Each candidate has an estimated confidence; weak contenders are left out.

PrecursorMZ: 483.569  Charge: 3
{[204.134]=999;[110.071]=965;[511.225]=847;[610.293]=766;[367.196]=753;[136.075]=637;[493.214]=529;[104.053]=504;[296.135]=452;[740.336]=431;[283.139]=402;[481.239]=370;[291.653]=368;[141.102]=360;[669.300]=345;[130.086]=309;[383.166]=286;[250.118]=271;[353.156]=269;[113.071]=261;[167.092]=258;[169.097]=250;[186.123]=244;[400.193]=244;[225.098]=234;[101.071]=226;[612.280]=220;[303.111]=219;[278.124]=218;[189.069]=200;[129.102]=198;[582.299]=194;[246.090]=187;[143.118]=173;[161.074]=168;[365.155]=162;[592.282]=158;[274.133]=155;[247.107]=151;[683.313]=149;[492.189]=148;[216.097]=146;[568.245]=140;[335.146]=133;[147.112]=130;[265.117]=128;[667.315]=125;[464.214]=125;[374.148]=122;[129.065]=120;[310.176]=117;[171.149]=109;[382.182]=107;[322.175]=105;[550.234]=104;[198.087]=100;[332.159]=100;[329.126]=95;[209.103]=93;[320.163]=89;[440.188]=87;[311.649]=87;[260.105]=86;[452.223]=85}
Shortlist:
1) SAHSQVVAGMNYK[Carbamidomethyl]	doubtful, 20%
2) SAHSQVVAGM[Carbamidomethyl]NYK	doubtful, 10%
These differ only in where the modification sits.
Precursor neutral mass: 1447.685 Da
Fragment annotation for the leading candidate:
m/z 101.071: Q immonium
m/z 104.053: M immonium
m/z 110.071: H immonium
m/z 129.065: int(AG)
m/z 136.075: Y immonium
m/z 161.074: int(GM-CO)
m/z 186.123: y1-H2O
m/z 189.069: int(GM)
m/z 198.087: int(SQ-H2O)
m/z 204.134: y1
m/z 209.103: int(AH)
m/z 216.097: int(SQ)
m/z 225.098: int(HS)
m/z 246.090: int(MN)
m/z 247.107: b5-H2O 2+
m/z 260.105: int(AGM)
m/z 278.124: b3-H2O
m/z 296.135: b3
m/z 303.111: int(GMN)
m/z 335.146: int(HSQ-H2O)
m/z 353.156: int(HSQ)
m/z 365.155: b4-H2O
m/z 367.196: y2
m/z 374.148: int(AGMN)
m/z 383.166: b4
m/z 452.223: int(HSQV)
m/z 464.214: y3-NH3
m/z 481.239: y3
m/z 493.214: b5-H2O
m/z 511.225: b5
m/z 582.299: a6
m/z 592.282: b6-H2O
m/z 610.293: b6
m/z 612.280: y4
m/z 669.300: y5
m/z 740.336: y6

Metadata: Species of origin: Rattus norvegicus. Recorded for this sample: method: nanoLC-MS/MS, data-dependent acquisition, label-free. Protease: trypsin.